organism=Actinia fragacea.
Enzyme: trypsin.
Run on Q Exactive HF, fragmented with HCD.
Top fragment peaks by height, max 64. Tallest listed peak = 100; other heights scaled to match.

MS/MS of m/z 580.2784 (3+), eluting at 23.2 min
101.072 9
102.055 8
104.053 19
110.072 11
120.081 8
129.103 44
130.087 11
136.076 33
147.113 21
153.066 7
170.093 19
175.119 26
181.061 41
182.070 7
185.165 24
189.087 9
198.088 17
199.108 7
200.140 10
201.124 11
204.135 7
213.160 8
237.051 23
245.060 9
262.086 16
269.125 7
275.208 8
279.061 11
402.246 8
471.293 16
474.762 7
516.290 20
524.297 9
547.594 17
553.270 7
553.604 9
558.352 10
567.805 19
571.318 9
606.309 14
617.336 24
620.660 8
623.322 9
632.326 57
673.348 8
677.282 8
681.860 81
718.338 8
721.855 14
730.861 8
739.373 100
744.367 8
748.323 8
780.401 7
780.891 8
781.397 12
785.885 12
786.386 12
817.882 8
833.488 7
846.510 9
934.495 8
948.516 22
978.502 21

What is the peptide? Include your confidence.
NM[Oxidation]DVERPTYTNLNR (confidence 99%)

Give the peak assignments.
mz,ion
175.119,y1
402.246,y3
516.290,y4
617.336,y5
780.401,y6
978.502,y8
567.805,y9^2
632.326,y10^2
681.860,y11^2
739.373,y12^2
262.086,b2
623.322,y10-H2O^2
673.348,y11-NH3^2
730.861,y12-NH3^2
198.088,b2-CH4SO
245.060,b2-NH3
199.108,int(PT)
102.055,Imm-E
104.053,Imm-M
136.076,Imm-Y